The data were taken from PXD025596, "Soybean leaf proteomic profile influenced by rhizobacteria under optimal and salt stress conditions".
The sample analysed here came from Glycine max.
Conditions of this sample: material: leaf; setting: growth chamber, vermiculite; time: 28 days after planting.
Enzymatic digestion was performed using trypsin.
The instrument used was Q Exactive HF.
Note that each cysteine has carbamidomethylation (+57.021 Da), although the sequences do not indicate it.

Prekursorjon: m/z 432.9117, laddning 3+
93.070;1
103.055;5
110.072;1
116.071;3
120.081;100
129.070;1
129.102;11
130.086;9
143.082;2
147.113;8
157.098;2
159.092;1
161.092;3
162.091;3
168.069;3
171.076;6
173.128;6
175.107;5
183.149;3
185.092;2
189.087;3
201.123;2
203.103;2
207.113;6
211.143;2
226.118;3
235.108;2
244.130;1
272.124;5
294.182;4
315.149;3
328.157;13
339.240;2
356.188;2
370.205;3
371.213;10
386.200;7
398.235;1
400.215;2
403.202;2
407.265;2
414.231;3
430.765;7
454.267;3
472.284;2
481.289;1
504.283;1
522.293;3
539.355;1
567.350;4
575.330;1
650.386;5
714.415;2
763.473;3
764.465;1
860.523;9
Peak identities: 120.08 [F immonium]; 129.10 [y1-H2O]; 130.09 [y1-NH3]; 147.11 [y1]; 161.09 [internal ST-CO]; 171.08 [internal ST-H2O]; 175.11 [internal TT-CO]; 183.15 [internal PL-CO]; 185.09 [internal TT-H2O]; 189.09 [internal ST]; 203.10 [internal TT]; 207.11 [a2]; 211.14 [internal PL]; 235.11 [b2]; 244.13 [internal KD]; 294.18 [y2]; 339.24 [internal PLK]; 407.27 [y3]; 430.77 [y7++]; 454.27 [internal PLKD]; 472.28 [y8-H2O++]; 481.29 [y8++]; 504.28 [y4-H2O]; 522.29 [y4]; 567.35 [internal PLKDI]; 575.33 [y10++]; 650.39 [y5]; 714.42 [internal PLKDIF]; 763.47 [y6]; 860.52 [y7]
Assignment: FSTTPLKDIFK
Confidence: high
Lower-ranked matches: none close
Modified residues: none
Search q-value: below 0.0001
Measured neutral mass: 1295.713 Da
Stretches of unproven order: none